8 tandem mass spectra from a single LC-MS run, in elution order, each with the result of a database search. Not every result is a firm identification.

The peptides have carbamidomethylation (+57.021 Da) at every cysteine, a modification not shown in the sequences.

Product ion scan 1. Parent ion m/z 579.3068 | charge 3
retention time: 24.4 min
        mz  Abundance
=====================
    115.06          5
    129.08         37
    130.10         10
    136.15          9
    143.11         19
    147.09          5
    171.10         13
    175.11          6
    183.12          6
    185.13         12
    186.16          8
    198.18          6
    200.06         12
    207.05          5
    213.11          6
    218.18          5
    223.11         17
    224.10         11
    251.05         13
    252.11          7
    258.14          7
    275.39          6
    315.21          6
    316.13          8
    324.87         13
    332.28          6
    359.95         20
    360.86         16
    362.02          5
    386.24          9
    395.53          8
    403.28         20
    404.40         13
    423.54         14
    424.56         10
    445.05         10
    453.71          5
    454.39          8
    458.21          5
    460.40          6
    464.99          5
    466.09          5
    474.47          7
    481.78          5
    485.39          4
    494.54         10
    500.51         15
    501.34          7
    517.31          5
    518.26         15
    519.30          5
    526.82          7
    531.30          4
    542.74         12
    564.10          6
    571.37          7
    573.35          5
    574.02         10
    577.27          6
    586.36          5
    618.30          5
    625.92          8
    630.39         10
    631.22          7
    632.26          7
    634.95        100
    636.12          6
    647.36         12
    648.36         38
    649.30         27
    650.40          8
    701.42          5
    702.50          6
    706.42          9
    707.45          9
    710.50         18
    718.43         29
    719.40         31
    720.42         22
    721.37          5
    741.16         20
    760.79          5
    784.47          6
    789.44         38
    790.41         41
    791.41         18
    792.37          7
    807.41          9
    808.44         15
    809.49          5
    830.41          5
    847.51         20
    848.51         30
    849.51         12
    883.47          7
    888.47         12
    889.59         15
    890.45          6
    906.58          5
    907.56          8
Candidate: KSTPYAAQVAAEDAGKK at M+1
Estimated confidence: high
Competing matches: none in contention
Peak identities: 648.36 b6, 789.44 y8, 129.08 y1-H2O, 719.40 b7, 718.43 y7, 403.28 y4, 847.51 b8, 518.26 y5, 324.87 b6^2+, 647.36 y6, 888.47 y9, 445.05 y9^2+, 630.39 b6-H2O or y6-NH3, 136.15 immonium Y, 198.18 b2-H2O, 332.28 y3, 577.27 b5, 147.09 y1, 519.30 y5 isotope

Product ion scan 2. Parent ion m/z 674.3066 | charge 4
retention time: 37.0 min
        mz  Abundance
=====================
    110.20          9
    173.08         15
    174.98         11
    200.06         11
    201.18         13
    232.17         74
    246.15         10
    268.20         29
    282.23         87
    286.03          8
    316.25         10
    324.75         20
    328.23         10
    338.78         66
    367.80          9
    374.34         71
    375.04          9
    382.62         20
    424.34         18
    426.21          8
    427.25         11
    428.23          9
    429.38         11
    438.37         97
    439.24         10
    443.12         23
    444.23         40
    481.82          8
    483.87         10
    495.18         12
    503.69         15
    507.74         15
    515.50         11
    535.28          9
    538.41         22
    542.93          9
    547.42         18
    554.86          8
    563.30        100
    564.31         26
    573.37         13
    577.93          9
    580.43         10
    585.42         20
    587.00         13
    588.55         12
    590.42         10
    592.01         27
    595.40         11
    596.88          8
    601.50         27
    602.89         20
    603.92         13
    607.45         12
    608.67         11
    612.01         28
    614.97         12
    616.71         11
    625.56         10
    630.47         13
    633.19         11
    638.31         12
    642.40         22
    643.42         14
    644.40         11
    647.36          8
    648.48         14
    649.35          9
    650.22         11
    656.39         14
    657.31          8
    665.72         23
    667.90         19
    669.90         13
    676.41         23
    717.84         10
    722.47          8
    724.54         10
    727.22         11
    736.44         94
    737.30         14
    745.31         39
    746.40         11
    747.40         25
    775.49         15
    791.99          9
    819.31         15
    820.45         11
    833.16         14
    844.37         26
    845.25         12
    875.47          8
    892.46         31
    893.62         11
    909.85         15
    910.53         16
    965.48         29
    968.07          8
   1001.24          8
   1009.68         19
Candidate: TRPAHIAQMSEPDDDHFATEPN[+0.9840]GR at M+1
Estimated confidence: fairly high
Competing matches: none in contention
Peak identities: 563.30 b5, 438.37 b8^2+, 736.44 y13^2+, 282.23 b5^2+, 232.17 y2, 374.34 b7^2+, 338.78 b6^2+, 444.23 y4, 745.31 y7, 892.46 y8, 612.01 b11^2+, 564.31 b5 isotope, 844.37 y15^2+, 747.40 b7, 676.41 b6, 547.42 b10^2+, 909.85 y16^2+, 775.49 b14^2+, 833.16 b15^2+, 573.37 y5, 746.40 y7 isotope, 427.25 y4-NH3, 893.62 y8 isotope, 717.84 b13^2+, 426.21 b4, 875.47 b8

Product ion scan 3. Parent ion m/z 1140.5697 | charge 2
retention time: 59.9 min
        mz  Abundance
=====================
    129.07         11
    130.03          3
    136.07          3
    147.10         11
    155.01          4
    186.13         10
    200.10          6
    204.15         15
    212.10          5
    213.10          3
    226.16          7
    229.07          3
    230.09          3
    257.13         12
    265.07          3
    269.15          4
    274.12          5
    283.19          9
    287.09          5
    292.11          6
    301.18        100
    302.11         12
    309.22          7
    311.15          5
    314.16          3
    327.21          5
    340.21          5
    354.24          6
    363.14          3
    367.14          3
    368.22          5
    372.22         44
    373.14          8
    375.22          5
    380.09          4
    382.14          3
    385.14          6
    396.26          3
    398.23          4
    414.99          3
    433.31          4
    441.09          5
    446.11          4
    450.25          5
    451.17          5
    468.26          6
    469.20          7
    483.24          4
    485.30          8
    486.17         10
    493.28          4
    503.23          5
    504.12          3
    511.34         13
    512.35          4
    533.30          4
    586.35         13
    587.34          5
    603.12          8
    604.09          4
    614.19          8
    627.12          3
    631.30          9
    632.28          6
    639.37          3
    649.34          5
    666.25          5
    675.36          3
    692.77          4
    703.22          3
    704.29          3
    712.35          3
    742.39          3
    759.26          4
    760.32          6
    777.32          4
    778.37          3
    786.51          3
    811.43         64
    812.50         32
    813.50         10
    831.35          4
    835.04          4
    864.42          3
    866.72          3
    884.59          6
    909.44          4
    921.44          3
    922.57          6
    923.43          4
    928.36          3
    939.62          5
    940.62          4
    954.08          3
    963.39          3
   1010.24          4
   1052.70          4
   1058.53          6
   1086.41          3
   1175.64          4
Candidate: AGAGQTYQADYTLQPQTLAPGK at M+1
Estimated confidence: high
Competing matches: none in contention
Peak identities: 301.18 y3, 811.43 y8, 372.22 y4, 812.50 y8 isotope, 204.15 y2, 586.35 y6, 257.13 b4, 147.10 y1, 129.07 b2, 486.17 b6, 186.13 y2-H2O, 283.19 y3-H2O, 631.30 b7-H2O, 485.30 y5, 373.14 y4 isotope, 469.20 b6-NH3, 385.14 b5, 760.32 b8-NH3, 354.24 y4-H2O, 200.10 b3, 587.34 y6 isotope, 368.22 b5-NH3, 939.62 y9, 649.34 b7, 1052.70 y10, 759.26 b8-H2O, 777.32 b8, 831.35 b9-NH3, 963.39 b10, 136.07 immonium Y, 367.14 b5-H2O, 229.07 a4

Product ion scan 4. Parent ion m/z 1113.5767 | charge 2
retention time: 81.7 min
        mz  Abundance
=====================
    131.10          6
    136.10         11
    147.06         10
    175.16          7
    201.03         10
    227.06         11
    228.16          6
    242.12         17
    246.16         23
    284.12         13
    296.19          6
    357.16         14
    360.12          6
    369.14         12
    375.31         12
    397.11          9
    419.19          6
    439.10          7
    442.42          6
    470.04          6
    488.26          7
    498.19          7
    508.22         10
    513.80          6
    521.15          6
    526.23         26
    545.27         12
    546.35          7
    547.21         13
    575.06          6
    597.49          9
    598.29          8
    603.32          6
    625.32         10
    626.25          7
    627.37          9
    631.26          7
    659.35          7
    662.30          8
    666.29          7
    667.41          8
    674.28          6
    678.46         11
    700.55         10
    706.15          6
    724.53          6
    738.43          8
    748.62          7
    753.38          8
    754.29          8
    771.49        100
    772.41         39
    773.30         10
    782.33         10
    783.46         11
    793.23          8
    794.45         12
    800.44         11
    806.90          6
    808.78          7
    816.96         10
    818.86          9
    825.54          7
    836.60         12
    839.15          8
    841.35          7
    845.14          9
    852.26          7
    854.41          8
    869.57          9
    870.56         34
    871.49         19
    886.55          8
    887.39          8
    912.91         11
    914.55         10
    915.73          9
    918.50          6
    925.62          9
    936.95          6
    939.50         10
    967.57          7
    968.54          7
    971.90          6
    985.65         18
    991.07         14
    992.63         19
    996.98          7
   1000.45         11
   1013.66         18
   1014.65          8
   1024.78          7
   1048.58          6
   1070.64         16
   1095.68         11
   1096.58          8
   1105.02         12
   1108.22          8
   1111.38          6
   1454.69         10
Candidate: LQLGYSHDVNIDVPEGLEVK at M+1
Estimated confidence: high
Competing matches: none in contention
Peak identities: 771.49 y7, 772.41 y7 isotope, 870.56 y8, 246.16 y2, 871.49 y8 isotope, 992.63 y18^2+, 1013.66 b9, 985.65 y9, 242.12 b2, 375.31 y3, 545.27 y5, 678.46 b12^2+, 136.10 immonium Y, 782.33 b7-NH3 or y14^2+, 1454.69 b13, 914.55 b8, 147.06 y1, 869.57 b16^2+, 753.38 y7-H2O, 662.30 b6, 886.55 a8, 1014.65 b9 isotope, 967.57 y9-H2O, 488.26 y4, 674.28 y6

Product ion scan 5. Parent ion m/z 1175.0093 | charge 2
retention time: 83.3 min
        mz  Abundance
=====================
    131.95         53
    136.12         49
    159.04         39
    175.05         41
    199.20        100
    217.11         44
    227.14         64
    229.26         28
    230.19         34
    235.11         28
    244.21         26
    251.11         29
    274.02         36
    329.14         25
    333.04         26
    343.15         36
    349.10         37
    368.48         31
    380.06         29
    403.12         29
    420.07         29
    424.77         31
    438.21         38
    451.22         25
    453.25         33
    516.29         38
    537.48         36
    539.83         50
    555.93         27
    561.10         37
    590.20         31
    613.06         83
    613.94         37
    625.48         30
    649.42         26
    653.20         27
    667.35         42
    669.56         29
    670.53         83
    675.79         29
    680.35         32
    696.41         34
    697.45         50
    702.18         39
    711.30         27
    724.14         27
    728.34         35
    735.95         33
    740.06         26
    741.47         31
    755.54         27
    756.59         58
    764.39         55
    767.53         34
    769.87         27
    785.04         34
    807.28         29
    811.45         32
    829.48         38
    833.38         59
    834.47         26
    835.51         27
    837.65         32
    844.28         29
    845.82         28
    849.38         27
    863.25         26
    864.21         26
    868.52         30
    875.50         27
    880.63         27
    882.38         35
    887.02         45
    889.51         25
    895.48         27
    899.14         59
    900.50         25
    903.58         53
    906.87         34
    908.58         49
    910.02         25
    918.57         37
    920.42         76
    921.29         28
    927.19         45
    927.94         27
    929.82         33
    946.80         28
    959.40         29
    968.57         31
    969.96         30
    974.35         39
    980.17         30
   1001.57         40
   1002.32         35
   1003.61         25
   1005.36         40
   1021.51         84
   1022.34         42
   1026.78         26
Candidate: SEYGETSEALFLTSGYCYDR at M+1
Estimated confidence: high
Competing matches: none in contention
Peak identities: 1021.51 y8, 920.42 y7, 833.38 y6, 136.12 immonium Y, 217.11 b2, 667.35 b6, 1022.34 y8 isotope, 175.05 y1, 453.25 y3, 380.06 b3, 921.29 y7 isotope, 649.42 b6-H2O, 834.47 y6 isotope

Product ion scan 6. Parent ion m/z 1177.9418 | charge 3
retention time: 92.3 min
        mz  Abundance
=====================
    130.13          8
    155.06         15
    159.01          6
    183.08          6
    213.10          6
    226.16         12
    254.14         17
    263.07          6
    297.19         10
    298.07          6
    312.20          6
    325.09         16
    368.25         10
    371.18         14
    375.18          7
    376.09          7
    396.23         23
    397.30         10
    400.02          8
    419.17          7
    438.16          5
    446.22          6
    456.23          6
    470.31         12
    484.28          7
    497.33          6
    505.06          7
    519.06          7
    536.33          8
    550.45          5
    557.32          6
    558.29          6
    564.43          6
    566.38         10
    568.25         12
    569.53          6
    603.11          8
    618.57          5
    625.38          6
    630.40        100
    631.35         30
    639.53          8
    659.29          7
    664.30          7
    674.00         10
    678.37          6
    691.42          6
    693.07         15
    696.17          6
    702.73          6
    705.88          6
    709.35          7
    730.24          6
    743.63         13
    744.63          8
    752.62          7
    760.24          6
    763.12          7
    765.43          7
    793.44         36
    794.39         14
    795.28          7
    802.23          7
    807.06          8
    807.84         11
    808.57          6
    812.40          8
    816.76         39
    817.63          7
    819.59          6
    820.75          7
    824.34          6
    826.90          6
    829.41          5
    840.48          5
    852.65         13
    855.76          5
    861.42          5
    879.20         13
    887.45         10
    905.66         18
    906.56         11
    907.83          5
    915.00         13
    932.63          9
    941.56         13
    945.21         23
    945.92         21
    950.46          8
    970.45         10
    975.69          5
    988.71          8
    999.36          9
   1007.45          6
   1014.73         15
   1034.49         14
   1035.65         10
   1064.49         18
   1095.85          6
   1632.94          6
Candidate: KGTQMLCTNPLTGTPGVAAPATANLGTLYPSADLK at M+2
Estimated confidence: low
Competing matches: KGTQMLCTNPLTGTPGVAAPATAN[+0.9840]LGTLYPSADLK at M+1 [very low]
A deamidated peptide is hard to tell from a heavier isotope of the unmodified one.
Peak identities, assuming the first: 630.40 y6, 816.76 y16^2+, 793.44 y7, 631.35 y6 isotope, 905.66 b18-H2O^2+, 1064.49 y10, 794.39 y7 isotope, 1034.49 b9, 879.20 b17^2+, 566.38 b10^2+, 887.45 y18^2+, 1035.65 b9 isotope, 950.46 b19^2+, 130.13 y1-NH3, 752.62 b14^2+, 375.18 y3, 659.29 b6, 446.22 y4, 1007.45 y9, 819.59 b7, 829.41 b16^2+

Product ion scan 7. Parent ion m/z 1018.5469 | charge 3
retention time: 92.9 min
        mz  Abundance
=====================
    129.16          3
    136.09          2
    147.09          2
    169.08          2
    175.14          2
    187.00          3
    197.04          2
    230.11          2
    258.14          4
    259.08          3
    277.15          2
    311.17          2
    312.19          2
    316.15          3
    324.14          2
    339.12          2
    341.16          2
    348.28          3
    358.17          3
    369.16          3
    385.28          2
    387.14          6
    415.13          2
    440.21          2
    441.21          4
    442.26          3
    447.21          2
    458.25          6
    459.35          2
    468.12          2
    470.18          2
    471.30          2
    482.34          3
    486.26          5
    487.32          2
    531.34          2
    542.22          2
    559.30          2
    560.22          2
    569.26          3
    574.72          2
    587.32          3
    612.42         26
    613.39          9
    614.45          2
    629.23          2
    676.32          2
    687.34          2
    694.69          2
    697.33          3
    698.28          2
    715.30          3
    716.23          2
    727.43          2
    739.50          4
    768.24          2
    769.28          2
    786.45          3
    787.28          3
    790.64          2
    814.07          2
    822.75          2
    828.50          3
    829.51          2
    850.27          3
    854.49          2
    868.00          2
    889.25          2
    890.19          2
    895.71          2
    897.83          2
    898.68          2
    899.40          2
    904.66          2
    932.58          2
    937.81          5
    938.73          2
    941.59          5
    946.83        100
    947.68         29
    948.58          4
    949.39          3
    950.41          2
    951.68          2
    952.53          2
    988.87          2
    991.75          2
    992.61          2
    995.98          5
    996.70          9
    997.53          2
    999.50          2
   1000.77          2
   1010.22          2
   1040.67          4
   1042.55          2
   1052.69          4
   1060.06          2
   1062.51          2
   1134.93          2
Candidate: AGEEVTQAYLVPPATDEKLVLTDPVLQR at M+1
Estimated confidence: high
Competing matches: none in contention
Peak identities: 946.83 y17^2+, 612.42 y5, 613.39 y5 isotope, 387.14 b4, 941.59 y8, 486.26 b5, 1052.69 y19^2+, 1040.67 y9, 258.14 b3, 715.30 b7, 786.45 b8, 569.26 b6-H2O, 129.16 b2, 587.32 b6, 828.50 y7, 697.33 b7-H2O, 369.16 b4-H2O, 487.32 b5 isotope, 716.23 b7 isotope

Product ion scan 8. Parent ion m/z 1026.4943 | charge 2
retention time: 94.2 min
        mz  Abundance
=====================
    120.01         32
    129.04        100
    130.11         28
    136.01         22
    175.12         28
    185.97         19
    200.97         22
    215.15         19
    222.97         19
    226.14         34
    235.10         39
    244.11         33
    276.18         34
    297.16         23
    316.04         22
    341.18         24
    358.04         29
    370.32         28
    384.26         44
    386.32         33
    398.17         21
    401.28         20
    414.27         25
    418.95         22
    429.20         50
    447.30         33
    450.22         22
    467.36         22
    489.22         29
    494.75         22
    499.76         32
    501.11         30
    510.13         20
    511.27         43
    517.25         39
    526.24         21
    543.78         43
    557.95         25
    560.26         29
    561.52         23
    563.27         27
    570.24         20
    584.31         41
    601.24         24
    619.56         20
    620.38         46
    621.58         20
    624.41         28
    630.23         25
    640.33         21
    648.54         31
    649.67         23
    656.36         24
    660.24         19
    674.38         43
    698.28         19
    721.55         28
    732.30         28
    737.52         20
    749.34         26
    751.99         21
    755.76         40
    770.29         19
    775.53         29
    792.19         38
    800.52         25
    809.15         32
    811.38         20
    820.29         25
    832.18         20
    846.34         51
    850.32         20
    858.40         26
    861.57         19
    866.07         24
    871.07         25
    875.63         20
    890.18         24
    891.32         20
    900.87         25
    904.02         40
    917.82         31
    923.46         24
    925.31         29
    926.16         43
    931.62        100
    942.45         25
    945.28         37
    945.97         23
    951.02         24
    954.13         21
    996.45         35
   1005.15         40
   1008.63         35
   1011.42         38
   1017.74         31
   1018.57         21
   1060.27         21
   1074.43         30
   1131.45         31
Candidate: unidentified

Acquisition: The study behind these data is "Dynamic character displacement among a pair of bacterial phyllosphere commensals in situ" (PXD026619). Species listed for the study: Rhizobium sp. Leaf68 and Sphingomonas sp. Leaf257. Two leaf commensal bacteria, Sphingomonas Leaf257 and Rhizobium Leaf68, were recovered from Arabidopsis phyllosphere after mono- or co-colonization and their proteomes compared. Growth on agar served as a reference to in planta conditions. The aim was to test whether co-occurrence shifts proteome allocation. Proteolytic enzyme: trypsin. The instrument was Orbitrap Fusion, and the fragmentation method was HCD. Expect fragment mass errors of up to 0.5 m/z.